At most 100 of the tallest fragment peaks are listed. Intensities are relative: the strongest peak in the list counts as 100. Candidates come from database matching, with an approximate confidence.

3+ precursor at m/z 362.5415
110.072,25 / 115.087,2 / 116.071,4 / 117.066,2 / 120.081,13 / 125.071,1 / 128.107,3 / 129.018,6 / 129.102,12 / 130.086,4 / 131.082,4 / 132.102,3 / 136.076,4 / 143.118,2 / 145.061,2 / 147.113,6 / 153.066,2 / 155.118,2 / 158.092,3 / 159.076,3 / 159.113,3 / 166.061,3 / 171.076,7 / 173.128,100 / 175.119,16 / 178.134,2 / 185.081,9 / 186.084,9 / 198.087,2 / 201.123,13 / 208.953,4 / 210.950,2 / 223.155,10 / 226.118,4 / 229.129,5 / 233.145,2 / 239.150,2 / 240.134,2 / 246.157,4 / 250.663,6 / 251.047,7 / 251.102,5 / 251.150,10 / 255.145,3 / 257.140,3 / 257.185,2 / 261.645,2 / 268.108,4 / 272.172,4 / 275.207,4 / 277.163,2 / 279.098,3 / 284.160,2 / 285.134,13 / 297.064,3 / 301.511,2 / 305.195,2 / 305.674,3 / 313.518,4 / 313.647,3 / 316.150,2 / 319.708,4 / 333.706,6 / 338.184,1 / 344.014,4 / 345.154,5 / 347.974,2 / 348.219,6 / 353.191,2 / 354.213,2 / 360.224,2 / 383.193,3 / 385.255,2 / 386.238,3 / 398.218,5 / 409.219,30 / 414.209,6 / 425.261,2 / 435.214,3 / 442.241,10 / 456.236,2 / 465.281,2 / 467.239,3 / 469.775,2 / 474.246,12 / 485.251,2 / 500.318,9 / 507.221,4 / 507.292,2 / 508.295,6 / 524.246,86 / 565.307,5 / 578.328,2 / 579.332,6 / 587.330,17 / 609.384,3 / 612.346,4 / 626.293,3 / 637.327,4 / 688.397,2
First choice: FHLSTPQKK
Reliability: firm
PTMs: none
Chemical formula: C50H80N14O13
Theoretical neutral mass: 1084.6029 Da
Precursor error: -0.2 ppm
Matched intensity: 18%
Backbone bonds with an ion: 7 of 8
Precursor neutral mass: 1084.603 Da
Order taken from the database: P6-Q7
Peaks accounted for: Imm-H 110.072, Imm-F 120.081, b2 285.134, y1-H2O 129.102, y4 500.318, y1 147.113, y4 2+ 250.663, b3 398.218, y8 3+ 313.518, y2 275.207, y1-NH3 130.086, a2 257.140, b4-H2O 467.239, y3-NH3 386.238, y6 688.397, y3-H2O 385.255, b4 485.251, y8 2+ 469.775

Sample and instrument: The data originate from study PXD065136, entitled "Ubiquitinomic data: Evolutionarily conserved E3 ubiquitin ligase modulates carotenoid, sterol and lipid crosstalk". Species sampled: Phaffia rhodozyma. Conditions of this sample: strain: CBS 6938; material: cells; time: 12 h culture; extract: K-ε-GG ubiquitin remnant peptide enrichment. Protease used: trypsin. Instrument used: Q Exactive HF-X. Fragmentation used: HCD.